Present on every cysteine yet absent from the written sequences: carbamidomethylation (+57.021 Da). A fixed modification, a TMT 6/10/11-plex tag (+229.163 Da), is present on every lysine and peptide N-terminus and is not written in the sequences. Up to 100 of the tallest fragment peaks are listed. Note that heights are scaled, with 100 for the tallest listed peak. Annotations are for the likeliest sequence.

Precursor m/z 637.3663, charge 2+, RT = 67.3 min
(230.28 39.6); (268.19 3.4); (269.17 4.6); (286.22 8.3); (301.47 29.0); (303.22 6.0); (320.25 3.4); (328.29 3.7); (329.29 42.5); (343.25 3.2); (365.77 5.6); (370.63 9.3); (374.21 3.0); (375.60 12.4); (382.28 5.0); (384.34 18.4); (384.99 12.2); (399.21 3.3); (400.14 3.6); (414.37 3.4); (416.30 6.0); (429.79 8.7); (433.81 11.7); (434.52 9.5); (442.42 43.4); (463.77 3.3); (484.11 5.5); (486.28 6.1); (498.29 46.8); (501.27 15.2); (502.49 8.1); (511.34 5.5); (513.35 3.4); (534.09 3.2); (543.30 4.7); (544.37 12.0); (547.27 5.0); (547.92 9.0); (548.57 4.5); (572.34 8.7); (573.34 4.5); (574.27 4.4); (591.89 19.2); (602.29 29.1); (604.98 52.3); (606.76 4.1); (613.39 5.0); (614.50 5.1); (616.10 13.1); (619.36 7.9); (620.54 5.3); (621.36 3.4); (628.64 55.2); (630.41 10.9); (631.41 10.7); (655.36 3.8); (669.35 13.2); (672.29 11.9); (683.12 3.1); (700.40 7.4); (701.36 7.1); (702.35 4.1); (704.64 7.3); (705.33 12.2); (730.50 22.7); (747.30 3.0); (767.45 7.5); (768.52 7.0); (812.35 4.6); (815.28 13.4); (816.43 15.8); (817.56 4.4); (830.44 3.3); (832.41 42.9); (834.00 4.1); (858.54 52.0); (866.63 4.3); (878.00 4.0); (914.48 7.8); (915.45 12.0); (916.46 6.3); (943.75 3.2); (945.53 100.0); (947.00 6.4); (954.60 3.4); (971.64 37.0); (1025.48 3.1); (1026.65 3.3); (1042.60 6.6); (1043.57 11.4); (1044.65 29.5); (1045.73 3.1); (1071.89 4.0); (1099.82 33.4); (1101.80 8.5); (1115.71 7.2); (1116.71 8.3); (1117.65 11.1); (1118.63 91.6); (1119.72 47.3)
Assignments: 286.22 (y2-NH3), 303.22 (y2), 329.29 (b1), 414.37 (a2), 416.30 (y3), 442.42 (b2), 544.37 (y4), 602.29 (b3), 628.64 (parent-H2O(2+)), 655.36 (y5-NH3), 730.50 (b4), 832.41 (y6), 858.54 (b5), 945.53 (y7), 954.60 (b6-NH3), 971.64 (b6), 1099.82 (b7)
Peptide: VLCQQLQR
ID confidence: secure, 99%
PTMs: only the fixed ones
Error: +0.4 ppm
Intensity explained: 36%
Backbone bonds with an ion: 7 of 7
Protein: Highly reducing polyketide synthase sdnO (PAPYR_8743, A0ABQ8UFG9)
Order not shown by the fragments: none

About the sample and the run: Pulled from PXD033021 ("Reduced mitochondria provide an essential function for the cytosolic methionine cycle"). Sample origin: Paratrimastix pyriformis. Recorded for this sample: material: cells; tmt channels: differential centrifugation subcellular fractions (LOPIT). Cleaved with trypsin. Data were collected with CID fragmentation on Orbitrap Fusion. MS2 resolution: low (0.5 m/z tolerance).